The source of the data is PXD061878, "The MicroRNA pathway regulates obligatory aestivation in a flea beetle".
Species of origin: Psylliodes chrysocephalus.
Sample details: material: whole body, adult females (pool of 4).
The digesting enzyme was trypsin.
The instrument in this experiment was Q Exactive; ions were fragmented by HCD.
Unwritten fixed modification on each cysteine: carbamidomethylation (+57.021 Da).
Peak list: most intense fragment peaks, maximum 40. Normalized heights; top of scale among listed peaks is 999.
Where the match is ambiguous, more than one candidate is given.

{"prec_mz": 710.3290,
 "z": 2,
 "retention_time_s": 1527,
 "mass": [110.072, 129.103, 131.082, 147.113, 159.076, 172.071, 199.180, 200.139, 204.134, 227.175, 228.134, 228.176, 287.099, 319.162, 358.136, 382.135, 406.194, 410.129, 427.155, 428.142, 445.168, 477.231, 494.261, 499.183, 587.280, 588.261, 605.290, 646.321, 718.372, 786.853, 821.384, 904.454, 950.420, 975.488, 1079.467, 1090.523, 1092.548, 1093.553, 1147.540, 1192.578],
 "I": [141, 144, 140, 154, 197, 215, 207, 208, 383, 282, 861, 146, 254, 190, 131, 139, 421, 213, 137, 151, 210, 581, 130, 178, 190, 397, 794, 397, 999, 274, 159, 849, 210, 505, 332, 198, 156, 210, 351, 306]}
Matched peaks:
* 147.113 = y1
* 204.134 = y2
* 319.162 = y3
* 406.194 = y4
* 477.231 = y5
* 605.290 = y6
* 718.372 = y7
* 904.454 = y8
* 975.488 = y9
* 1090.523 = y10
* 1147.540 = y11
* 159.076 = b2
* 445.168 = b5
* 129.103 = y1-H2O
* 587.280 = y6-H2O
* 588.261 = y6-NH3
* 427.155 = b5-H2O
* 428.142 = b5-NH3
* 499.183 = b6-NH3
* 131.082 = a2
* 172.071 = int. NG
* 287.099 = int. NGD
* 358.136 = int. NGDA
Possible sequences:
1) ASNGDAWIQASDGK [0.99]
Modifications: none; Chemical formula: C59H90N18O23; Cleavages seen: 12 of 13; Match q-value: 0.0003; Source protein: Heat shock 70 kDa protein cognate 5 (PSYICH_LOCUS1423, A0A9P0G7L8); Protein positions: 152-165; Species: Psylliodes chrysocephalus; Neutral mass: 1418.643 Da